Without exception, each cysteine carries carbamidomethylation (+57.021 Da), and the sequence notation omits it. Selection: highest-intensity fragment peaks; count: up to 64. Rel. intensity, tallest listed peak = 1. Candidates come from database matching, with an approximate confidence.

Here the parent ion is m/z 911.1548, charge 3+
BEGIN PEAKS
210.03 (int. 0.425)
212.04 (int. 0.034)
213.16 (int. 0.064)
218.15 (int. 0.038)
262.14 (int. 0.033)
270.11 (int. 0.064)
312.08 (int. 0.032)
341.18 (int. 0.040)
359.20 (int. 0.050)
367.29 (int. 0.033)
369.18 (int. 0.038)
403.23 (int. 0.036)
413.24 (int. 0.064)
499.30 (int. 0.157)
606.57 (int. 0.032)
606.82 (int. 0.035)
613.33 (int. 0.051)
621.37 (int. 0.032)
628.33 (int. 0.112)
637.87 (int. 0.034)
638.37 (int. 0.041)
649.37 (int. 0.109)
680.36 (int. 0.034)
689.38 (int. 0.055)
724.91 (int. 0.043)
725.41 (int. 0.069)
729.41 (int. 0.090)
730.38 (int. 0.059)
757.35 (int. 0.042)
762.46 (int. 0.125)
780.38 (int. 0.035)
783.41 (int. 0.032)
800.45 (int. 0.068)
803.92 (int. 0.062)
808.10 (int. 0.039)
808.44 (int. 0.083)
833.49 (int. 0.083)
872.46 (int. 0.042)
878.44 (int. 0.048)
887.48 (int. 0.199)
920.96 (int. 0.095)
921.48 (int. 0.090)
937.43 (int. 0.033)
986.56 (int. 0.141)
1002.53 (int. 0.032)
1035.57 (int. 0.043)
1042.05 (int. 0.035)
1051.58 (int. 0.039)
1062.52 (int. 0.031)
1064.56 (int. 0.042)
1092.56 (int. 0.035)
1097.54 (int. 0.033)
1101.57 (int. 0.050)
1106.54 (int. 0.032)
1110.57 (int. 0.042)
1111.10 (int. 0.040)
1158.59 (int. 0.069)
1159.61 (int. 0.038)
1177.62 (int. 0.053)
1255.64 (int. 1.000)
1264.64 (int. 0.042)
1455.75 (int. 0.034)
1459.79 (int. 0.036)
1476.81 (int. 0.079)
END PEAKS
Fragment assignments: y(5) (499.30), y(7) +MV (729.41), y(8) +A (800.45), y(9) +S (887.48), y(10) +V (986.56), y(11) +D (1101.57), y(12) +G (1158.59), y(13) +P (1255.64), y(13)^2+ (628.33), y(15) +TV (1455.75), y(21)^2+ (1042.05), y(22)^2+ +H (1110.57), b(2) +VL (213.16), b(4) +EA (413.24), b(6) +VH (649.37), b(7) +I (762.46), b(8) +A (833.49), b(13)^2+ (689.38), b(14) +V (1476.81), y(8)-NH3 (783.41), b(13)-H2O^2+ (680.36), b(14)-NH3 (1459.79), a(6) (621.37), internal-PGD (270.11), internal-VPGD (369.18)
Candidate peptides:
* VLEAVHIASNKNTVPGDVSAMVPGGIR (very strong)
Chemical formula: C118H199N35O37S
Monoisotopic mass: 2730.4487 Da
Precursor error: -2.2 ppm
Intensity explained: 57%
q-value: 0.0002
Precursor neutral mass: 2730.443 Da
Residues the ladder does not order: V1-L2, E3-A4, S9-N12, M21-V22, P23-R27

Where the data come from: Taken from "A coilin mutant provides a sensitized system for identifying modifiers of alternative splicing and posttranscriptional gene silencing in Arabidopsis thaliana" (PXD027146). Sample organism: Arabidopsis thaliana. Protein digestion was performed with trypsin. Mass spectrometer: Q Exactive. Fragmentation method: HCD.